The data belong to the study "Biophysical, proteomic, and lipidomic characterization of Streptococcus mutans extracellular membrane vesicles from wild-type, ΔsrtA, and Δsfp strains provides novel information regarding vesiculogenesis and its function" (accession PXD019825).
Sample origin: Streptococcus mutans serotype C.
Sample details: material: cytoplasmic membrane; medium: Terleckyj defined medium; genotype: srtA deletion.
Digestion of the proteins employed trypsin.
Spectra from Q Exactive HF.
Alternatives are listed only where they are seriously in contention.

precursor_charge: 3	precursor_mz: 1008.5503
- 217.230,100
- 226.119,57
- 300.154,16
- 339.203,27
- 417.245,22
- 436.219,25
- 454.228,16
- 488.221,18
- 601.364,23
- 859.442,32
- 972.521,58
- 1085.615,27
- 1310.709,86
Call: EGITALQMDIKIEGITPQILEEALAQAK
Assignment confidence: high
Modifications: none; Chemical formula: C133H227N33O44S; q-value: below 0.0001; Protein match: Polyribonucleotide nucleotidyltransferase (pnp, Q8DWB2); Stretches of unproven order: E1-I3, T4-T16, P17-Q18, A23-L24, A25-K28
Fragment assignments:
- 217.230,100 unassigned
- 226.119,57 int(PQ)
- 300.154,16 b3
- 339.203,27 int(PQI)
- 417.245,22 y4
- 436.219,25 unassigned
- 454.228,16 b5-H2O
- 488.221,18 unassigned
- 601.364,23 y6
- 859.442,32 y8
- 972.521,58 y9
- 1085.615,27 y10
- 1310.709,86 y12